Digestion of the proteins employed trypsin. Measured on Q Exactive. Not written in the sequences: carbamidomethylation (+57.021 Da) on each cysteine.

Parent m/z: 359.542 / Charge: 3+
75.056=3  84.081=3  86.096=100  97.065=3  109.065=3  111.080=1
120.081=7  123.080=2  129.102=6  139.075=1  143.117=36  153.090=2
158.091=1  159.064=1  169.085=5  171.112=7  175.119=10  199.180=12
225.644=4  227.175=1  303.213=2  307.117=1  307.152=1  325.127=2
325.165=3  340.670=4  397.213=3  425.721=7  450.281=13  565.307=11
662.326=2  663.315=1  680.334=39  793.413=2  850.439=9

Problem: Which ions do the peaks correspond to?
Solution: 86.096 (immonium L/I), 680.334 (y5), 143.117 (int LG-CO), 450.281 (y3), 199.180 (a2), 565.307 (y4), 175.119 (y1), 850.439 (y7), 171.112 (int LG), 425.721 (y7(2+)), 120.081 (immonium F), 340.670 (y5(2+)), 225.644 (y3(2+)), 84.081 (immonium K-NH3), 397.213 (y6(2+)), 303.213 (y2), 662.326 (y5-H2O), 793.413 (y6), 663.315 (y5-NH3), 227.175 (b2), 158.091 (y1-NH3)

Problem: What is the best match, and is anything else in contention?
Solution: ILGIDDFKR
Match confidence: firm

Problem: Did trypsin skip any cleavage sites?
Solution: n = 1; after K8.